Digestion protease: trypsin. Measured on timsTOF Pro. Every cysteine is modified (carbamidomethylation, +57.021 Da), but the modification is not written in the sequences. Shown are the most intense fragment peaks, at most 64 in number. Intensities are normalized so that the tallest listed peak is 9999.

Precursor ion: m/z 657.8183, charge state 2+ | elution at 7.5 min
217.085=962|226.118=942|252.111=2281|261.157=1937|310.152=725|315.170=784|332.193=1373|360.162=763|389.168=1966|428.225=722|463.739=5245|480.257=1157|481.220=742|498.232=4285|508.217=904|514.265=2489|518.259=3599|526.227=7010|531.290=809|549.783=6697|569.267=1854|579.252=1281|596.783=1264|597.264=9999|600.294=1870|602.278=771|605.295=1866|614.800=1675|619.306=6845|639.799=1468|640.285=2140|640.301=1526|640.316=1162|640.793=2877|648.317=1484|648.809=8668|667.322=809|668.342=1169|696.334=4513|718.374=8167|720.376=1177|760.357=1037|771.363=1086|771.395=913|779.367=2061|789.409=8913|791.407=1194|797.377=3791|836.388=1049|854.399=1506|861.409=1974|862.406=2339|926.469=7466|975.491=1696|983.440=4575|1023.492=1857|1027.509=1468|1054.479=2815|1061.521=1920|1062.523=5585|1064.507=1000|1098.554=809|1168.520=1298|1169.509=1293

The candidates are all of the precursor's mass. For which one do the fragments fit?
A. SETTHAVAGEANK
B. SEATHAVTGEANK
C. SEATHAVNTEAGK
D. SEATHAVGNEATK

Which one? B, SEATHAVTGEANK. Matches among the b and y ions: 11 for A, 23 for B, 16 for C and 16 for D.

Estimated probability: 99%
Fragment matches: b2 (217.085) | y2 (261.157) | y6++ (310.152) | y3-NH3 (315.170) | y3 (332.193) | b4 (389.168) | y9++ (463.739) | a5 (498.232) | b5-H2O (508.217) | y10++ (514.265) | y5 (518.259) | b5 (526.227) | y11++ (549.783) | a6 (569.267) | b6-H2O (579.252) | b6 (597.264) | y6-NH3 (602.278) | y12-H2O++ (605.295) | y6 (619.306) | precursor-H2O++ (648.809) | a7 (668.342) | b7 (696.334) | y7 (718.374) | y8-H2O (771.395) | b8-H2O (779.367) | y8 (789.409) | b8 (797.377) | b9-H2O (836.388) | b9 (854.399) | y9 (926.469) | b10 (983.440) | y10 (1027.509) | b11 (1054.479) | y11 (1098.554) | b12 (1168.520)